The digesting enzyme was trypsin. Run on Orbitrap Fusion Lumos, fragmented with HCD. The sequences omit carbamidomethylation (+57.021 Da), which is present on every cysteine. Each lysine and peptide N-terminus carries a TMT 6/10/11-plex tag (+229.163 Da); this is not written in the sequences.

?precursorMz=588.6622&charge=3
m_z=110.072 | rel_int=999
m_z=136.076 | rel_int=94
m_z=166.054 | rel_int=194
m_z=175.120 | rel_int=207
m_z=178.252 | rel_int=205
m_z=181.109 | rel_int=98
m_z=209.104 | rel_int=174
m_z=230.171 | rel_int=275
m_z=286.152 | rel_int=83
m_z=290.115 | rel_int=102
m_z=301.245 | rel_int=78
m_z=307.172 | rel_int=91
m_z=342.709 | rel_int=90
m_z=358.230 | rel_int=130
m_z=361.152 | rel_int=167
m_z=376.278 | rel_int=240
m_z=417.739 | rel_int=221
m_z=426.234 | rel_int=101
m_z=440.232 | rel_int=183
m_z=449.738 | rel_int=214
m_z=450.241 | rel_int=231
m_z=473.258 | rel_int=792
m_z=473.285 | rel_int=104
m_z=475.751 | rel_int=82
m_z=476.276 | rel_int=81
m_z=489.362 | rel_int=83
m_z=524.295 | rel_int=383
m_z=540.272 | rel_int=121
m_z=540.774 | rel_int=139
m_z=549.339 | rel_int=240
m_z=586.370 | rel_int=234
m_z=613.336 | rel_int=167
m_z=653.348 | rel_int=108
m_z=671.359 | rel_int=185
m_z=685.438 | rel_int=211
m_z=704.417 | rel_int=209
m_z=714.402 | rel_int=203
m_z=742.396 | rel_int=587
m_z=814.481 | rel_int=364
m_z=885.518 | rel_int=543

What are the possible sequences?
- QDPTAHAEVLAVQR	near certain

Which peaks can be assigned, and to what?
110.072 = imm. H; 175.120 = y1; 181.109 = internal AH-28; 209.104 = internal AH; 230.171 = whole tag; 286.152 = y2-17; 358.230 = b1; 440.232 = b6^2; 473.258 = b2; 473.285 = y4; 475.751 = b7^2; 540.272 = b8^2; 540.774 = b8^2 M+1; 586.370 = y5; 653.348 = b4-18; 671.359 = b4; 685.438 = y6; 714.402 = a5; 742.396 = b5; 814.481 = y7; 885.518 = y8